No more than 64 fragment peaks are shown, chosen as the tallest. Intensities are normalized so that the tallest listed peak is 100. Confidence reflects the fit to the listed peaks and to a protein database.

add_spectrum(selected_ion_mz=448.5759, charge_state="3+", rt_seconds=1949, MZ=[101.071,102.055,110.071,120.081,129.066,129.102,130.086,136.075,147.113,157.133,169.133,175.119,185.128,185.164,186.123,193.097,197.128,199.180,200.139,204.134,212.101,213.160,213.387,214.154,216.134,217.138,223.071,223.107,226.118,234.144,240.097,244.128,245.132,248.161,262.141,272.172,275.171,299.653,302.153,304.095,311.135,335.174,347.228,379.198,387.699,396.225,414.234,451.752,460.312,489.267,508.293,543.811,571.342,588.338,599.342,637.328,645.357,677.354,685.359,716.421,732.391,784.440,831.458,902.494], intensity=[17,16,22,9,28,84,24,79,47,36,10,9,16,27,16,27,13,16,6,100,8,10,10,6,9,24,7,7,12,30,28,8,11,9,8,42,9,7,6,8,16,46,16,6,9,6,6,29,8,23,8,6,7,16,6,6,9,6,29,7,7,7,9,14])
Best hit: EQAIADKVGGLDK
Estimated probability: 99%
Also possible: nothing close
Mods: none; Elemental formula: C57H98N16O21; Monoisotopic mass: 1342.7092 Da; Precursor error: -2.5 ppm; Matched intensity: 31%; Neutral mass: 1342.706 Da; Order taken from the database: E1-Q2, D6-K7, G9-L11
Marked peaks: 101.071 -> imm Q | 102.055 -> a1 | 129.102 -> y1-H2O | 130.086 -> y1-NH3 | 147.113 -> y1 | 240.097 -> b2-H2O | 244.128 -> y2-H2O | 262.141 -> y2 | 311.135 -> b3-H2O | 414.234 -> y4-H2O | 451.752 -> y9^2 | 489.267 -> y5 | 508.293 -> y10^2 | 543.811 -> y11^2 | 588.338 -> y6 | 831.458 -> y8 | 902.494 -> y9

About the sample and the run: The sample was taken from Maribacter sp. MAR_2009_72. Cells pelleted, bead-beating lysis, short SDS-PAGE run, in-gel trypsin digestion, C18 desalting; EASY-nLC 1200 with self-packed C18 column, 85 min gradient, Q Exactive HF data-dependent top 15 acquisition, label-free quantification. Sample conditions: strain: MAR_2009_72 (DSM 29384); material: cells; medium: HaHa_100V with 0.3 g/L casamino acids; treatment: galactose; dose: 2 g/L; time: harvest at OD600 0.25. Proteins were digested with trypsin. Spectra from Q Exactive HF, fragmentation method HCD.